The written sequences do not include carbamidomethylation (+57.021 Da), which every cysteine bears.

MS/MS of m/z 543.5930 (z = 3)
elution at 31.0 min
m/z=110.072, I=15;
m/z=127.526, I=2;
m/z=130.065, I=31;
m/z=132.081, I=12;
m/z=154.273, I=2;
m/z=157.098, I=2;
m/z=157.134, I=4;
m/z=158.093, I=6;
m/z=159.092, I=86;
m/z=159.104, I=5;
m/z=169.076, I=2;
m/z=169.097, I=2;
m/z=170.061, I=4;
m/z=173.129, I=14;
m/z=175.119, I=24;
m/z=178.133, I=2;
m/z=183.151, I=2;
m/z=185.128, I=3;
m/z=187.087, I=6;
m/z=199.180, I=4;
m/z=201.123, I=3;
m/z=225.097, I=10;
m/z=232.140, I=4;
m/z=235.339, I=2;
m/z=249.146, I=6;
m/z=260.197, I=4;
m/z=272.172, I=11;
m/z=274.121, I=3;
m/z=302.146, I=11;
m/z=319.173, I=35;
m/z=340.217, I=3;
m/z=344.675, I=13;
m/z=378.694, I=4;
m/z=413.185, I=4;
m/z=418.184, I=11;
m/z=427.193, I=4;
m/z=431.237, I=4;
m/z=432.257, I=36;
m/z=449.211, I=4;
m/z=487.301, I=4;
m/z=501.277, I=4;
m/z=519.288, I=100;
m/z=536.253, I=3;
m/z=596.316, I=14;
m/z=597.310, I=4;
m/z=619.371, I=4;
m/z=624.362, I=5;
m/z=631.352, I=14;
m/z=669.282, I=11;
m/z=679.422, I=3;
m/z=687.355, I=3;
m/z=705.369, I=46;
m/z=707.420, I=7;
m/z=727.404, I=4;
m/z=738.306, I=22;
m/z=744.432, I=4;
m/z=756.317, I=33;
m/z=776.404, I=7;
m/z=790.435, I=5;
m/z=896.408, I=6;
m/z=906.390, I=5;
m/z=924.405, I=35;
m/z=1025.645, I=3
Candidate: LESHSDSPAWSLSGR
How sure: 99%
Molecular formula: C69H105N21O25 | Monoisotopic mass: 1627.7590 Da | Precursor error: -1.2 ppm | Backbone bonds with an ion: 9 of 14 | Source protein: PR domain zinc finger protein 2 (PRDM2, Q13029) | Position in protein: 775-789 | Organism: Homo sapiens | Precursor neutral mass: 1627.757 Da | Order not fixed by the main ion series: L1-D6
Explained peaks:
175.119	y1
232.140	y2
319.173	y3
432.257	y4
519.288	y5
705.369	y6
776.404	y7
669.282	b6
756.317	b7
427.193	b8²⁺
924.405	b9
158.093	y1-NH3
302.146	y3-NH3
501.277	y5-H2O
687.355	y6-H2O
344.675	y6-NH3²⁺
449.211	b4-H2O
738.306	b7-H2O
418.184	b8-H2O²⁺
906.390	b9-H2O
896.408	a9
169.097	internal PA
173.129	internal SL-CO
201.123	internal SL
225.097	internal SH
274.121	internal WS
110.072	imm H
159.092	imm W

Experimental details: Taxon: Homo sapiens. The digesting enzyme was trypsin. These are HCD spectra.